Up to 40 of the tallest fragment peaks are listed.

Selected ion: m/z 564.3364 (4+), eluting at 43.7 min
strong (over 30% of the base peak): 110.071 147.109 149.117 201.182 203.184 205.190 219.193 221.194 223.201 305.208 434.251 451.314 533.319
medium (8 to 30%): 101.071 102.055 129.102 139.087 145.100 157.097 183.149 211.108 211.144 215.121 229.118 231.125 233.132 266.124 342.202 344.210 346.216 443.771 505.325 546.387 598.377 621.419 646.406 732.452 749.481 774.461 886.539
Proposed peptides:
- (+304.21)-EVLQEGVPLVHQGLK(+304.21): 0.99
PTMs: an iTRAQ 8-plex tag on the N-terminus and an iTRAQ 8-plex tag on K15
Formula: C88[13C]14H172N26[15N]2O28
Theoretical neutral mass: 2253.3306 Da
Share of listed intensity explained: 44%
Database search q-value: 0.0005
From protein: Ubiquitin-like protein ISG15 (A0A8C2RXM1)
Organism: Capra hircus
Measured neutral mass: 2253.316 Da
Assigned peaks:
451.314	y1
621.419	y3
749.481	y4
886.539	y5
443.771	y5 2+
598.377	y8 2+
434.251	b1
533.319	b2
646.406	b3
774.461	b4
546.387	y2-H2O
732.452	y4-NH3
505.325	a2
101.071	immonium Q
102.055	immonium E
110.071	immonium H
305.208	intact tag

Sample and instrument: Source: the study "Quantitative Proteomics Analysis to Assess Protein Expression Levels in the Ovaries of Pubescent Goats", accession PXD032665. Sample from Capra hircus. Recorded for this sample: strain: Anhui white goat; material: ovary; itraq mix: prepubertal and pubertal ovaries. The protease used was trypsin. Run on Q Exactive HF.